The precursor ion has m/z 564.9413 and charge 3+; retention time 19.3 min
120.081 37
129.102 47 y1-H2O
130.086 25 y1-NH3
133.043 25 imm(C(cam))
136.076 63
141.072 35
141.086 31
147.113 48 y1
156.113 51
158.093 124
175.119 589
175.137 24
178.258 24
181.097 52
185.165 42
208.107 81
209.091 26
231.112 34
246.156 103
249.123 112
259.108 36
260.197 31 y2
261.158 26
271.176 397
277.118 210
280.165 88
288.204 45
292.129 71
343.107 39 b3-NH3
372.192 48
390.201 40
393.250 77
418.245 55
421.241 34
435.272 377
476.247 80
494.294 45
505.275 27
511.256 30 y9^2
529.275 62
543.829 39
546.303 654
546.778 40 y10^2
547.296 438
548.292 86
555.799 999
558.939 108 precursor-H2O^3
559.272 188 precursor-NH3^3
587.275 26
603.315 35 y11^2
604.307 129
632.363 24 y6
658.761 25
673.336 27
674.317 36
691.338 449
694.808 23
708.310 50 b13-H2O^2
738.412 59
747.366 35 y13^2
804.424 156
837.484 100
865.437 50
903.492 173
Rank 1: QAC(cam)QLAHDHTDGVIK (90%)
Molecular formula: C70H113N23O24S
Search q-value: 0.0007
Order taken from the database: Q1-A2, C3-Q4, H7-H9, T10-V13

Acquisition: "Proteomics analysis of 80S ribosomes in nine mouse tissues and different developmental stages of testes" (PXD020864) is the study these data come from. Species of origin: Mus musculus. The sample: material: liver; time: adult; extract: 80S ribosome (monosome) proteins. Enzyme: trypsin. Fragmentation: HCD; instrument: Orbitrap Fusion Lumos.